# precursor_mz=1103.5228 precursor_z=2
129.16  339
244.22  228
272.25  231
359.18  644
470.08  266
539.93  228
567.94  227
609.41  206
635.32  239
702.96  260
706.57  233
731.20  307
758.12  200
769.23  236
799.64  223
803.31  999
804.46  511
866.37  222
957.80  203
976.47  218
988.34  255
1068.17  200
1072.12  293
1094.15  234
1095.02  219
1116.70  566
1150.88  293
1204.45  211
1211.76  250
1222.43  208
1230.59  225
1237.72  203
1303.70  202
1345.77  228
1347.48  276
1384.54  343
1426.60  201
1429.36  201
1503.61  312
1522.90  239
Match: MNLSEQSWNQGQPAYISPR
Confidence: 99%
Modified residues: none | Formula: C95H144N28O31S | Precursor mass error: +1.7 ppm | Bond coverage: 8 of 18 | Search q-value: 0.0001 | Measured neutral mass: 2205.031 Da
Interpreted peaks: 272.25 (y(2)+), 359.18 (y(3)+ or b(3)+), 635.32 (y(5)+), 706.57 (y(6)+), 803.31 (y(7)+), 804.46 (y(7)+ 13C), 976.47 (b(8)+), 988.34 (y(9)+), 1116.70 (y(10)+), 1230.59 (y(11)+), 1503.61 (y(13)+)

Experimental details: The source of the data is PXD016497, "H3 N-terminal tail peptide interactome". The sample was taken from Xenopus laevis. Recorded for this sample: material: egg extract; extract: biotinylated H3.3 N-terminal tail peptide pull-down, streptavidin beads. Protein digestion was performed with trypsin. Which instrument and fragmentation? Orbitrap Fusion and HCD. Fragment masses are of low resolution, good to about 0.5 m/z.